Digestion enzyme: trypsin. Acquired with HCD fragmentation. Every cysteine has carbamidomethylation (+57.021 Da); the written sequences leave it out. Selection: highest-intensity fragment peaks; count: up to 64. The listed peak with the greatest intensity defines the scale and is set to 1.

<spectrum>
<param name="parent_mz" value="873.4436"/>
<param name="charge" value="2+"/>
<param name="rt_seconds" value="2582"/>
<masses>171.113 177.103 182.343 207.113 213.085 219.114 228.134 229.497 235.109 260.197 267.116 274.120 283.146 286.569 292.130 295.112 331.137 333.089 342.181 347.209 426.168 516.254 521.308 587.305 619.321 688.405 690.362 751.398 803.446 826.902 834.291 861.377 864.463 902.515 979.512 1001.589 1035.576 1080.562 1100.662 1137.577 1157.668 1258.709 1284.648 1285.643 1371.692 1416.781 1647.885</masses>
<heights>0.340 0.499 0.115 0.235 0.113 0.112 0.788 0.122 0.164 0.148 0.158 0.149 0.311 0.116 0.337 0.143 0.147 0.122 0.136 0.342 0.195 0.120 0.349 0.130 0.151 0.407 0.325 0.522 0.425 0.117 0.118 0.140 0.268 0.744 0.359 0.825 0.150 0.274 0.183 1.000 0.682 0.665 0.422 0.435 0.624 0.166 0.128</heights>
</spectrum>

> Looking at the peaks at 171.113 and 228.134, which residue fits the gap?
Taking the difference yields 57.021, in agreement with glycine (G), residue mass 57.021.

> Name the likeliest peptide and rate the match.
GIGFSFGTDITENFLK - 0.99

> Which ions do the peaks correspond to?
y10+: 1137.577
b3+: 228.134
y12+: 1371.692
y6+: 751.398
y11+ isotope: 1285.643
y11+: 1284.648
y8+: 979.512
y4+: 521.308
b2+: 171.113
int(GFS): 292.130
y9+: 1080.562
int(GFS-H2O): 274.120
y2+: 260.197

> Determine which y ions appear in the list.
y2, y4, y6, y8, y9, y10, y11 and y12.

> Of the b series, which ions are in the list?
b2 and b3.

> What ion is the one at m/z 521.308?
That peak, m/z 521.308, is y4+: the last 4 residues (NFLK), charge 1+.